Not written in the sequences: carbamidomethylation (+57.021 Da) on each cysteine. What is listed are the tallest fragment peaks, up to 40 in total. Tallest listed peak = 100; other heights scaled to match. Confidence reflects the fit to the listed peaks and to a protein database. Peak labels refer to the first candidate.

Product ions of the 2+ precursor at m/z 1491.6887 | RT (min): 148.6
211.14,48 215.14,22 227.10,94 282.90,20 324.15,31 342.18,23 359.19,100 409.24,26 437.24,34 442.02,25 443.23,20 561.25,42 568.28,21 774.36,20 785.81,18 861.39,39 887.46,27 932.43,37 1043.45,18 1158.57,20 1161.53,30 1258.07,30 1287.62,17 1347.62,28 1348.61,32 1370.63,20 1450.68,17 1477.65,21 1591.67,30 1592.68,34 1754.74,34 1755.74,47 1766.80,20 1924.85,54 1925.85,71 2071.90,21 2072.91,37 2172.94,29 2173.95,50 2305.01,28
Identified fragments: 359.19 = y3 +PDK | 561.25 = y5 +SD | 774.36 = y7 +NV | 861.39 = y8 +S | 932.43 = y9 +A | 1161.53 = y11 +TQ | 1347.62 = y12 +W | 1591.67 = y14 +DE | 1754.74 = y15 +Y | 1924.85 = y17 +GL | 2071.90 = y18 +F | 2172.94 = y19 +T | 1370.63 = y24 2+ | 1043.45 = y10-NH3 | 2305.01 = b20-H2O | 215.14 = a2 | 211.14 = internal-LP | 227.10 = internal-PE | 324.15 = internal-PEP | 342.18 = internal-PLM | 437.24 = internal-LPEP | 443.23 = internal-PLMT | 568.28 = internal-PEPLM | 1592.68 = y14 isotope | 1755.74 = y15 isotope | 1925.85 = y17 isotope | 2072.91 = y18 isotope | 2173.95 = y19 isotope
Interpretation: ELPEPLMTFGLYDEWTQASNVSDPDK
Match confidence: 0.99
Modifications: none | Intensity explained: 80% | Cleavages seen: 13 of 25 | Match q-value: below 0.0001 | Protein's organism: Sparus aurata | Measured neutral mass: 2981.363 Da | Residues whose order the peaks leave open: E1-L2, P3-M7, G10-L11, D13-E14, T16-Q17, N20-V21, S22-D23, P24-K26

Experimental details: The biological material was derived from Sparus aurata. The sample: material: skin mucus; treatment: hypoxia. Digestion enzyme: trypsin. Mass spectrometer: Q Exactive.